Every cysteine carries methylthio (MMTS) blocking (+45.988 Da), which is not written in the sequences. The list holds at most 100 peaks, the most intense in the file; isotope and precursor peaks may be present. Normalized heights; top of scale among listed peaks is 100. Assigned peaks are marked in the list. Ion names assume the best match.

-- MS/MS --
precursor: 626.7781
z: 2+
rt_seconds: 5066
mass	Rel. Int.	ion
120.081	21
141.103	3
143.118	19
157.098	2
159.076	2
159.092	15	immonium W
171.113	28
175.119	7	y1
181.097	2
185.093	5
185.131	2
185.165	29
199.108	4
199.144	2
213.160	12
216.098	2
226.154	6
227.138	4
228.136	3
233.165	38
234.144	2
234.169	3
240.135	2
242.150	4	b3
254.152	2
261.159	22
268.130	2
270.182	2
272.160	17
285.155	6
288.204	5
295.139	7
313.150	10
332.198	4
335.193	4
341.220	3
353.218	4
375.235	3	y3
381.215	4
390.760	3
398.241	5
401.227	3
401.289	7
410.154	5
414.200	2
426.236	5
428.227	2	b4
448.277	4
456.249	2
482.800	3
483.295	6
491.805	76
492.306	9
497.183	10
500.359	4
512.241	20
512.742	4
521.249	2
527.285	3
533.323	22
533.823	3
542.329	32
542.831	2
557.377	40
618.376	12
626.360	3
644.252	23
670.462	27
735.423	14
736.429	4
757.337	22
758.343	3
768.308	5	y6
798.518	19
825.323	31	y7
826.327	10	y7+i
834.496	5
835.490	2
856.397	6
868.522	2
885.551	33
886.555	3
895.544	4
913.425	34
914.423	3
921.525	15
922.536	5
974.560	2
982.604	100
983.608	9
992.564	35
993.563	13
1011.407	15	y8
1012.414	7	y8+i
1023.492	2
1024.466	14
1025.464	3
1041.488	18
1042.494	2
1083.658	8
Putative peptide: GALWGCEDISR
Posterior probability: 0.90
Monoisotopic mass: 1251.5376 Da; Matched intensity: 9%; Bonds covered: 5 of 10; Precursor neutral mass: 1251.542 Da
Likely interfering peptide: FLASVSTVLTSK (2+, m/z 626.86): y2 234.144, b2 261.159, b3 332.198, y3 335.193, y4 448.277, y7 735.423, y8 834.496, y9 921.525, y10 992.564

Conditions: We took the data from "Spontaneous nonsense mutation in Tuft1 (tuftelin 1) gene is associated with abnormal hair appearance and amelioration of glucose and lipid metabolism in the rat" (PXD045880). Biological source: Rattus norvegicus. enzyme=trypsin. The mass spectrometer used was Orbitrap Exploris 480, with HCD as the fragmentation method.